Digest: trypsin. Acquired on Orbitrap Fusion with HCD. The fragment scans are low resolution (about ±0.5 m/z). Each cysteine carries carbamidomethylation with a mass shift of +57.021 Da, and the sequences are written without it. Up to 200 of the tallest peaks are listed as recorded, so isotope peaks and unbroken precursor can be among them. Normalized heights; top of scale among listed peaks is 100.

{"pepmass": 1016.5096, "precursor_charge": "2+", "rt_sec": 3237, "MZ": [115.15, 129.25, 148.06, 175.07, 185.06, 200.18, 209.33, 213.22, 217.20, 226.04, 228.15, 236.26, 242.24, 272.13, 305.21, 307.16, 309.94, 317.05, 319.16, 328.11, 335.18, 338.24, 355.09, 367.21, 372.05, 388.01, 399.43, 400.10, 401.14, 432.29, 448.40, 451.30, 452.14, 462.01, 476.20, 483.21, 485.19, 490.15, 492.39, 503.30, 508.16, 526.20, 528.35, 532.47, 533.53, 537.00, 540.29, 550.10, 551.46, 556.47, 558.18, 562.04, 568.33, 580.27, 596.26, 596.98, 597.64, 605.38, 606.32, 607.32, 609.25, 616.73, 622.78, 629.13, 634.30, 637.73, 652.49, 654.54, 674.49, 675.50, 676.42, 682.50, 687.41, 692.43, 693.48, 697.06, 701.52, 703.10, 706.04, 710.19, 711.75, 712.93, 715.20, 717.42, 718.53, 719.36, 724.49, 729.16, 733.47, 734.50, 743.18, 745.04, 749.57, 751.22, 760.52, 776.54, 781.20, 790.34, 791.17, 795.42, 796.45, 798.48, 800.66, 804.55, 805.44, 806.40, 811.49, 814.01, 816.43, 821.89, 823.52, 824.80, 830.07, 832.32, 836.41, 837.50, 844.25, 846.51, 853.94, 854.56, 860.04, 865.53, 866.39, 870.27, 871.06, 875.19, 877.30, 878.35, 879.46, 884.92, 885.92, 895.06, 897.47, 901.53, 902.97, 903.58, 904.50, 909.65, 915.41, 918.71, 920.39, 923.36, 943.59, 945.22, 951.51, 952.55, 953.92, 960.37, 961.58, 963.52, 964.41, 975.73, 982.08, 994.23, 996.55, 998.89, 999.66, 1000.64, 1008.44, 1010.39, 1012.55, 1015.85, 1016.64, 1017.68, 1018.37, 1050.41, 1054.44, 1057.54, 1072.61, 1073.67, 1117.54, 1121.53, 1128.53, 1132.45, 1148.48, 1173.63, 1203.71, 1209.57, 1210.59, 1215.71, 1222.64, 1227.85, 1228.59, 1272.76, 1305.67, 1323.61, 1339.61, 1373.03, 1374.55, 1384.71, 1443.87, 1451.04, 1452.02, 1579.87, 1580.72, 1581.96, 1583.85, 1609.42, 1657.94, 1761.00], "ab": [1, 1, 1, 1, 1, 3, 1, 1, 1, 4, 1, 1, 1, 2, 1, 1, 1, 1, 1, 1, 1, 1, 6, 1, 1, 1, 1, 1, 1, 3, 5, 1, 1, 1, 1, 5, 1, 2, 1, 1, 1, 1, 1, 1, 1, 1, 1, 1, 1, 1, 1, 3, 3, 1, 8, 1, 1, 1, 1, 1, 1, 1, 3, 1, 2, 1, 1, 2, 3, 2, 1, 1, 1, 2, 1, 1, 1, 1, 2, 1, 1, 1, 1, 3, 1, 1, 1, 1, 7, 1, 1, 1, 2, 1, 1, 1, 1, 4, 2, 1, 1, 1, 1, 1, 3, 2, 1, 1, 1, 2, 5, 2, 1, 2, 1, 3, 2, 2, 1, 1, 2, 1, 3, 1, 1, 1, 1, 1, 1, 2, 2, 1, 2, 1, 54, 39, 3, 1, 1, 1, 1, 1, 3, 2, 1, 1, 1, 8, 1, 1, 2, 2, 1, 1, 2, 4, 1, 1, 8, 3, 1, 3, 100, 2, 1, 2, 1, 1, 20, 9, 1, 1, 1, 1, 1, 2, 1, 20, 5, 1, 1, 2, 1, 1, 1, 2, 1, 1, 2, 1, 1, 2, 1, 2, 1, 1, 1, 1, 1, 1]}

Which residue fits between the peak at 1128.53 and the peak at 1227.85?
Gap 99.32: valine (V), residue mass 99.07.

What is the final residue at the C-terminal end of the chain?
Arginine, R.

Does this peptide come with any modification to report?
Nope.

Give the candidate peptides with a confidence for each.
- NIPQEQIHPAVMIECPR [0.99]

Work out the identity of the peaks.
  272.13 y2
  432.29 y3
  674.49 y5
  904.50 y7
  1072.61 y9
  1209.57 y10
  1579.87 y13
  902.97 y15++
  823.52 b7
  960.37 b8
  1057.54 b9
  1128.53 b10
  1227.85 b11
  596.26 y10-H2O++
  692.43 b6-H2O
  943.59 b8-NH3
  200.18 a2
  1008.44 p-NH3++
  675.50 y5 M+1
  1073.67 y9 M+1
  1210.59 y10 M+1
  1580.72 y13 M+1

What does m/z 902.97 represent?
The peak at m/z 902.97 belongs to y15++, i.e. the last 15 residues (PQEQIHPAVMIECPR), charge 2+.

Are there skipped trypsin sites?
Zero.

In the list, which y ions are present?
y2, y3, y5, y7, y9, y10, y13 and y15.